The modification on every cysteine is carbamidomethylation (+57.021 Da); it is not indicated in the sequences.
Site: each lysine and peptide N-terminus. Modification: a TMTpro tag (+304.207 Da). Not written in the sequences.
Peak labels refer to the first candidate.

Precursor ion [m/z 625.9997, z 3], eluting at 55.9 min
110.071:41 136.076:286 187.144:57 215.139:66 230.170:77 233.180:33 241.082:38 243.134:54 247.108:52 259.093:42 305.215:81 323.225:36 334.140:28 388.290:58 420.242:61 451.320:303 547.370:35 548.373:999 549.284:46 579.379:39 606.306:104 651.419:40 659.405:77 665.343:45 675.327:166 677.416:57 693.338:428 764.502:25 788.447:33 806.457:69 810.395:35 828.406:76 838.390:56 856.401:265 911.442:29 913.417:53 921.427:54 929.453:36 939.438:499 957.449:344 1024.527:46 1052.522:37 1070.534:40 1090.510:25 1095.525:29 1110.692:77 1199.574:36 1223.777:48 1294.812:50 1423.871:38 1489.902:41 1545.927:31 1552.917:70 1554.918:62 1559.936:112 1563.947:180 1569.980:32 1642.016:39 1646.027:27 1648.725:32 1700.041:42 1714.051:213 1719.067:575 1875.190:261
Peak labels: 451.32 -> y_1 | 548.37 -> y_2 | 677.42 -> y_3 | 806.46 -> y_4 | 420.24 -> b_1 | 549.28 -> b_2 | 606.31 -> b_3 | 693.34 -> b_4 | 856.40 -> b_5 | 957.45 -> b_6 | 1070.53 -> b_7 | 1199.57 -> b_8 | 659.41 -> y_3-H2O | 788.45 -> y_4-H2O | 675.33 -> b_4-H2O | 838.39 -> b_5-H2O | 939.44 -> b_6-H2O | 1052.52 -> b_7-H2O | 665.34 -> a_4 | 828.41 -> a_5 | 929.45 -> a_6 | 187.14 -> int. TL-CO | 215.14 -> int. TL | 241.08 -> int. EE-H2O | 243.13 -> int. LE | 259.09 -> int. EE | 136.08 -> imm Y | 305.22 -> intact tag
Candidates, best first:
1. DEGSYTLEEPK (prob. 0.99)
Precursor error: +0.7 ppm
Cleavages seen: 10 of 10
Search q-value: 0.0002
Organism: Rattus norvegicus

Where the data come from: The biological source of the sample is Rattus norvegicus. Sample conditions: material: hippocampus; time: young adult (8 weeks old at start); tmt mix: ethanol gavage and water gavage rats; fraction: 10. The peptides result from digestion with trypsin. The instrument was Q Exactive HF.